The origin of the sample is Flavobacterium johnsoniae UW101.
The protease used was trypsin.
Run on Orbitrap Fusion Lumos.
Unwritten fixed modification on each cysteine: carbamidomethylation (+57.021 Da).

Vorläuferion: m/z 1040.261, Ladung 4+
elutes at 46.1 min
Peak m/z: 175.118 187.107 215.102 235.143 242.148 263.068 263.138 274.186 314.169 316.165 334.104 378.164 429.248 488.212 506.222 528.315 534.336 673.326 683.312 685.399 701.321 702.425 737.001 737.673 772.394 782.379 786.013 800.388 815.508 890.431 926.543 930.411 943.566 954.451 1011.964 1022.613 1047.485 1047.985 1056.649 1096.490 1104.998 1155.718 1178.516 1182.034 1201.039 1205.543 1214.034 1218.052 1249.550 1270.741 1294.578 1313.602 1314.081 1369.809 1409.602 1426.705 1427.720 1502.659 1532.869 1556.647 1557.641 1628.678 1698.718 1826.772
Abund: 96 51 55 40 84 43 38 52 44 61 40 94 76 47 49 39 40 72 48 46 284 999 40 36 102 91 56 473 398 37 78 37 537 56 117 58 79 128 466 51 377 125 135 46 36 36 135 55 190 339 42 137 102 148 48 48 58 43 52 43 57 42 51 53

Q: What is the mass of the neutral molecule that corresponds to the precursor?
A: First m/z − 1.00728, then × 4: 4157.015 Da.

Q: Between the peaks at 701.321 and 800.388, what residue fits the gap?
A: The residue matching the gap of 99.067 is valine (V), residue mass 99.068.

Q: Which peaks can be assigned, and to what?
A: y1 = 175.118, b2 = 187.107, internal VD = 215.102, internal YV-CO = 235.143, internal LQ = 242.148, internal DM[+15.9949] = 263.068, internal YV = 263.138, y2 = 274.186, internal VDV = 314.169, internal PAF = 316.165, internal ADM[+15.9949] = 334.104, internal ETF = 378.164, internal IPAF = 429.248, internal QYVD = 506.222, internal PAFLV = 528.315, y4 = 534.336, a6 = 673.326, b6-H2O = 683.312, y6-NH3 = 685.399, b6 = 701.321, y6 = 702.425, b20+++ = 737.001, a7 = 772.394, b21+++ = 786.013, b7 = 800.388, y7 = 815.508, y8-NH3 = 926.543, b25+++ = 930.411, y8 = 943.566, b17++ = 954.451, b18++ = 1011.964, b19++ = 1047.485, b19++ iso1 = 1047.985, y9 = 1056.649, b20-NH3++ = 1096.490, b20++ = 1104.998, y10 = 1155.718, b21++ = 1178.516, b22++ = 1214.034, b23++ = 1249.550, y11 = 1270.741, y12 = 1369.809, b13 = 1426.705, b13 iso1 = 1427.720, y13 = 1532.869

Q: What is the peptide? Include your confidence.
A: VSETFHVPTVTDIHTNEDADM[+15.9949]AAQYVDVLQIPAFLVR
Match confidence: very high
Lower-ranked matches: none found